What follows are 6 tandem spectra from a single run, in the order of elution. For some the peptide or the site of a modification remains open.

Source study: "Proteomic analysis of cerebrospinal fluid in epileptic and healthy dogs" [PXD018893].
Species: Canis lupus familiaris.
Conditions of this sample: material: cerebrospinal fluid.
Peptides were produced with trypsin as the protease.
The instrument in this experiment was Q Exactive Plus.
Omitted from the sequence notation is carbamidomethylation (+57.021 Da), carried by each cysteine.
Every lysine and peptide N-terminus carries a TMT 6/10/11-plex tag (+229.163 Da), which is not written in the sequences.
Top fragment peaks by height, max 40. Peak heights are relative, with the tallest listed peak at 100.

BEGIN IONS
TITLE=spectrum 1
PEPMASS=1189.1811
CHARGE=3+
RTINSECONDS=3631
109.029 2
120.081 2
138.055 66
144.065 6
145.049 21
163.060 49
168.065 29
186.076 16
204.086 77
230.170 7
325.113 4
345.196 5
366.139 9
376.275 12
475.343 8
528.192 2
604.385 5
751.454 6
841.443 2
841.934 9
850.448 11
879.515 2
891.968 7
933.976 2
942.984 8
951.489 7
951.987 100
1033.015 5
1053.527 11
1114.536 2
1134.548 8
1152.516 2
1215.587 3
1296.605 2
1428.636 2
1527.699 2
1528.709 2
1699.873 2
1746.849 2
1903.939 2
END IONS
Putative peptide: DSN[+1864.6342]SSTQFEVK with an M+1 precursor
Conf.: probable, 90%
Interpreted peaks:
Y1++ 951.987
ox HexNAc 204.086
ox HexNAc fragment 138.055
ox HexNAc-2H2O 168.065
ox HexNAc-H2O 186.076
y1+ 376.275
Y2++ 1053.527
Y0++ 850.448
ox HexHexNAc 366.139
Y3++ 1134.548
y2+ 475.343
cleaved tag 230.170
ox HexNAc fragment 144.065
y4+ 751.454
b1+ 345.196
y3+ 604.385
Y4++ 1215.587
Y5++ 1296.605
Y0+ 1699.873
Imm-F 120.081
ox Hex2HexNAc 528.192
y5+ 879.515

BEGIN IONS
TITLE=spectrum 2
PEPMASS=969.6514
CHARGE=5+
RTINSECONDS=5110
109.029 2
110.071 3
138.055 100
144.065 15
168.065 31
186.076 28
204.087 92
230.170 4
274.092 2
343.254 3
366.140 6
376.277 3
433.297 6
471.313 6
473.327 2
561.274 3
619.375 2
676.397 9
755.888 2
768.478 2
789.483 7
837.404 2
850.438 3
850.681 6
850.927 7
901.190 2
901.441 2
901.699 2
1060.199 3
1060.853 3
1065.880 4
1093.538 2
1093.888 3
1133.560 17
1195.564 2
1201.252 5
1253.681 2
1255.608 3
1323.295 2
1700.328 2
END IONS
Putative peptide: IQPLSLEQDCSAN[+1647.6132]HSSCHILGWGK with an M+1 precursor
Conf.: probable, 90%
Interpreted peaks:
ox HexNAc fragment 138.055
ox HexNAc 204.087
ox HexNAc-2H2O 168.065
ox HexNAc-H2O 186.076
Y1+++ 1133.560
ox HexNAc fragment 144.065
y4+ 676.397
y5+ 789.483
b2+ 471.313
ox HexHexNAc 366.140
y2+ 433.297
Y2+++ 1201.252
cleaved tag 230.170
Y0+++ 1065.880
b1+ 343.254
Y1++++ 850.438
y1+ 376.277
Imm-H 110.071
b9+ 1253.681
Y2++++ isotope 901.441
Y2++++ 2nd isotope 901.699
b5+ 768.478
Y2++++ 901.190
b19-NH3++ 1195.564
y3+ 619.375
y11++ 755.888

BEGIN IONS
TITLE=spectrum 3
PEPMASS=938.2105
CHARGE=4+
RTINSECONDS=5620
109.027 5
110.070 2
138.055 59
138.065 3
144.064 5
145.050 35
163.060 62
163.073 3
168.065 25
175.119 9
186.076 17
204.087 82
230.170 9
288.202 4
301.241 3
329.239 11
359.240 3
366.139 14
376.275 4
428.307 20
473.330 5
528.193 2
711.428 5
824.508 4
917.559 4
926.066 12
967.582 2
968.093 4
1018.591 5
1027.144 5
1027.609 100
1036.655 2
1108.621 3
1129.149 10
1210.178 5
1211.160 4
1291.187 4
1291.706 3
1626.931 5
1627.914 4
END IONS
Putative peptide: VVPEGILVNQTLAIR, glycosylated (about 1899 Da of glycan, composition uncertain)
Conf.: probable, 90%
Interpreted peaks:
ox HexNAc 204.087
ox HexNAc fragment 138.055
ox HexNAc-2H2O 168.065
b2+ 428.307
ox HexNAc-H2O 186.076
ox HexHexNAc 366.139
Y0++ 926.066
b1+ 329.239
Y2++ 1129.149
cleaved tag 230.170
y1+ 175.119
ox HexNAc fragment 144.064
Y3++ 1210.178
b5+ 711.428
b6+ 824.508
Y4++ 1291.187
y2+ 288.202
y3+ 359.240
a1+ 301.241
ox Hex2HexNAc 528.193
b8+ 1036.655

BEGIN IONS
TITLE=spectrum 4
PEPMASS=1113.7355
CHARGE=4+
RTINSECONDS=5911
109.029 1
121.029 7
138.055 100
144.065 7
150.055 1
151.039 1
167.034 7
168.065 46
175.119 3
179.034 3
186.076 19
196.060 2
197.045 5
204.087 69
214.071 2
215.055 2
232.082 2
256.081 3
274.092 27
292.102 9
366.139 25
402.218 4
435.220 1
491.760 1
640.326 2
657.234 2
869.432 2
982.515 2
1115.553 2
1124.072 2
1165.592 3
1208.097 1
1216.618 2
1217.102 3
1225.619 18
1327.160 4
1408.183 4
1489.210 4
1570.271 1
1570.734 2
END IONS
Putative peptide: GDTHTQIMQGLGFN[+2204.7724]LTER
Conf.: probable, 90%
Interpreted peaks:
ox HexNAc fragment 138.055
ox HexNAc 204.087
ox HexNAc-2H2O 168.065
ox NeuAc-H2O 274.092
ox HexHexNAc 366.139
ox HexNAc-H2O 186.076
Y1++ 1225.619
ox NeuAc 292.102
ox HexNAc fragment 144.065
Y3++ 1408.183
Y2++ 1327.160
Y4++ 1489.210
b2+ 402.218
y1+ 175.119
Y0++ 1124.072
b7+ 982.515
b6+ 869.432
ox HexHexNAcNeuAc 657.234
b4+ 640.326
b7++ 491.760
b6++ 435.220

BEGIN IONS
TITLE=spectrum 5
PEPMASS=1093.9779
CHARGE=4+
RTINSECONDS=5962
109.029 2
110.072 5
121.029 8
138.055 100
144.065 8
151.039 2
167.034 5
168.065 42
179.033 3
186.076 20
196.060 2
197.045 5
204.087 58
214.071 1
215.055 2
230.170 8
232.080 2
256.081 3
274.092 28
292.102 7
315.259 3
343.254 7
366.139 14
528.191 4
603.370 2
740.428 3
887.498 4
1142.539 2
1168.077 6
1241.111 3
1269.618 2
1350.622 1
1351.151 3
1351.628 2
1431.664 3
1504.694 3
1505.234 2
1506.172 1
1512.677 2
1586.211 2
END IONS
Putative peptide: IPYHFPIEFPEEDNR with an N-glycan of about 2239 Da, composition not settled, taking the precursor as the M+2 isotope peak
Conf.: probable, 90%
Interpreted peaks:
ox HexNAc fragment 138.055
ox HexNAc 204.087
ox HexNAc-2H2O 168.065
ox HexNAc-H2O 186.076
ox HexHexNAc 366.139
ox HexNAc fragment 144.065
cleaved tag 230.170
b1+ 343.254
Y1++ 1168.077
Imm-H 110.072
ox Hex2HexNAc 528.191
b5+ 887.498
b4+ 740.428
Y4++ 1431.664
a1+ 315.259
Y1+Fuc++ 1241.111
b3+ 603.370
Y2++ 1269.618
y12-NH3+ 1512.677
Y3++ 1350.622

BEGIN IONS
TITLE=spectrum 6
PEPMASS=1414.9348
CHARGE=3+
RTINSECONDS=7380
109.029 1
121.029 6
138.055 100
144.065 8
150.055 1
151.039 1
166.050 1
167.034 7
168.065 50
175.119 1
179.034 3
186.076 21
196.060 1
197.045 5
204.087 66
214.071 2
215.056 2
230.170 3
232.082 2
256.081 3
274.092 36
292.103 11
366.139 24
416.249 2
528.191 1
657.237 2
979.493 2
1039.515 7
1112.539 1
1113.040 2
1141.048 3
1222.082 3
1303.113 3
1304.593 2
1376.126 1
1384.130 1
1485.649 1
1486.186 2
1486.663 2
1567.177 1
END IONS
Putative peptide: unassigned